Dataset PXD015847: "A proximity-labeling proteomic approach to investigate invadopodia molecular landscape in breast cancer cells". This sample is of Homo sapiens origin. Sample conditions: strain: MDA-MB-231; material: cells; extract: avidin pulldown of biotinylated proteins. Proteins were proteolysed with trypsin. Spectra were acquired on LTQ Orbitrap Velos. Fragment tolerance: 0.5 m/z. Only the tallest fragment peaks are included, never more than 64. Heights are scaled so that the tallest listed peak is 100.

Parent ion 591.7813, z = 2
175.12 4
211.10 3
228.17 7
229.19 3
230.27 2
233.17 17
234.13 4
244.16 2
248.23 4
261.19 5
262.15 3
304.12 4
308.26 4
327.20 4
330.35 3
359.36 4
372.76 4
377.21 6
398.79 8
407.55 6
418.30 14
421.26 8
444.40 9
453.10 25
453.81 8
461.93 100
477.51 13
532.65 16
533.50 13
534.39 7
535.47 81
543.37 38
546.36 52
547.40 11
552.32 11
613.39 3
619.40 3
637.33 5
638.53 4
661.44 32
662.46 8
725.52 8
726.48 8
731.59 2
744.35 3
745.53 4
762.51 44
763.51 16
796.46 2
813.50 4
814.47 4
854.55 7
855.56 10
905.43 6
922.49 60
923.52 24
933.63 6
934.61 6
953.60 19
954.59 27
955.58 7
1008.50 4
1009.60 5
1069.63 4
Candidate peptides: {"LFC(cam)TDKNER": "firm"}
Molecular formula: C49H79N15O17S
Calculated mass: 1181.5499 Da
Precursor mass error: -1.6 ppm
Backbone bonds with an ion: 8 of 8
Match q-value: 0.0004
Taxon: Homo sapiens
Residues the ladder does not order: none
Fragment assignments: 175.12 y1; 233.17 a2; 261.19 b2; 304.12 y2; 418.30 y3; 421.26 b3; 461.93 y7²⁺; 535.47 y8²⁺; 546.36 y4; 547.40 y4+i; 619.40 b5-H2O; 637.33 b5; 661.44 y5; 662.46 y5+i; 744.35 y6-H2O; 762.51 y6; 763.51 y6+i; 905.43 y7-NH3; 922.49 y7; 923.52 y7+i; 1008.50 b8; 1069.63 y8